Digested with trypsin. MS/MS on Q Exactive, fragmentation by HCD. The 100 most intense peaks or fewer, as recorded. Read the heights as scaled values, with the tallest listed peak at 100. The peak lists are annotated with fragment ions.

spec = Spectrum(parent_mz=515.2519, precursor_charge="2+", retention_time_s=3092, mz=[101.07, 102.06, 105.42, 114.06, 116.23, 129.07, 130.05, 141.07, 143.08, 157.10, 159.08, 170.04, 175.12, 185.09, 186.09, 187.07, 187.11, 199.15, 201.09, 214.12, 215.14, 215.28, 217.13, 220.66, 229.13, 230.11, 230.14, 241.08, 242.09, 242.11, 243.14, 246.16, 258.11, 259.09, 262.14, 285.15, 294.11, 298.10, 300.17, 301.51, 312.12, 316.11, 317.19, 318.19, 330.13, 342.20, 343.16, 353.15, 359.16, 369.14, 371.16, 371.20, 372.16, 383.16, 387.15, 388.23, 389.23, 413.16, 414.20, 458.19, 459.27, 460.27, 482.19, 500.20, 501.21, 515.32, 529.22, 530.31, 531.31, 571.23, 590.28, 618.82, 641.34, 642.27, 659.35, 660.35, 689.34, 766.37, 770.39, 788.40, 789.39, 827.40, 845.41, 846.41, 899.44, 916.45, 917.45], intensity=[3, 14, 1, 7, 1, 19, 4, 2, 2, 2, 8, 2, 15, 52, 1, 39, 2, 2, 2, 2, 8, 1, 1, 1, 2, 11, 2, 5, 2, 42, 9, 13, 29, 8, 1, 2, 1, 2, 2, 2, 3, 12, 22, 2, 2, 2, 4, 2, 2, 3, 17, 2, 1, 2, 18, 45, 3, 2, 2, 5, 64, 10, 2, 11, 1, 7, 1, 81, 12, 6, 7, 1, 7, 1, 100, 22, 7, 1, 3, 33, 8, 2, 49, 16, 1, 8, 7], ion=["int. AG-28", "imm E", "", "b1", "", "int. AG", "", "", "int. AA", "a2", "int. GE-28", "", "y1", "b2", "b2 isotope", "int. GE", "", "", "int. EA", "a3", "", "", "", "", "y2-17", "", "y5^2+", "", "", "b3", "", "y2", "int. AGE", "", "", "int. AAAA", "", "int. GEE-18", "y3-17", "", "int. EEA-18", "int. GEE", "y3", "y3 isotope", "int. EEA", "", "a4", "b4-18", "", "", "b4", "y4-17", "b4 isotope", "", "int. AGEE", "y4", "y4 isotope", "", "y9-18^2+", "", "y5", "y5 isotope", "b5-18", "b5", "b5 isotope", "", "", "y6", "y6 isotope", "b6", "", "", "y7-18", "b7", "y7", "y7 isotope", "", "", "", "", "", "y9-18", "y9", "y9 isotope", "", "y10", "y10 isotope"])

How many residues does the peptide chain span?
Number of residues: 11.

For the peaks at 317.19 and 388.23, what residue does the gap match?
Taking the difference yields 71.04, in agreement with alanine (A), residue mass 71.04.

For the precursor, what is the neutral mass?
The calculation (m/z − 1.00728) × 2 returns 1028.489 Da.

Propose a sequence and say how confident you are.
1) [+42.0106]-AAGEEAAAAAR	0.99